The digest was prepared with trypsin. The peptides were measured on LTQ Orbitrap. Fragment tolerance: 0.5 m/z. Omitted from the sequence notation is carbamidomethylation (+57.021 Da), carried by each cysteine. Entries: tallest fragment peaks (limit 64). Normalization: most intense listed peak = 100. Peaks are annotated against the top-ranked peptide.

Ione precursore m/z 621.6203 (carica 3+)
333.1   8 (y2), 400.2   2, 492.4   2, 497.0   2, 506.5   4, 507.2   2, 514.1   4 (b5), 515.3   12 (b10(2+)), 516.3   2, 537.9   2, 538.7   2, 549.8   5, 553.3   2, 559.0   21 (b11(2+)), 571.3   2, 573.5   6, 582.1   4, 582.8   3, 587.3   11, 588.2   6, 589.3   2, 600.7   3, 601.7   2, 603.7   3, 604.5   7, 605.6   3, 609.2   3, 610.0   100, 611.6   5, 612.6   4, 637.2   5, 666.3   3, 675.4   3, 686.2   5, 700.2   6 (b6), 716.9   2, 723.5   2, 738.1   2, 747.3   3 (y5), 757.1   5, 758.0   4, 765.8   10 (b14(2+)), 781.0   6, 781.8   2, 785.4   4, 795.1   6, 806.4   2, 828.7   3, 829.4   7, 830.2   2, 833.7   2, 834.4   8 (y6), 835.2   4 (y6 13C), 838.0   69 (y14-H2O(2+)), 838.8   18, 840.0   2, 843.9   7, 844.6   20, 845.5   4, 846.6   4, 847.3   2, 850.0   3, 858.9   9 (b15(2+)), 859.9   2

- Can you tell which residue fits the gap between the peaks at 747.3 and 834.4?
  That is a gap of 87.1, so it matches serine (S) (residue mass 87.0).

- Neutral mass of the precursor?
  Multiplying (m/z − 1.00728) by 3 gives a neutral mass of 1861.839 Da.

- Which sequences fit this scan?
  AVNDNWGNGTSEWVWK
Confidence in the match: 0.99

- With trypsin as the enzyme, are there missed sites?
  Count: 0.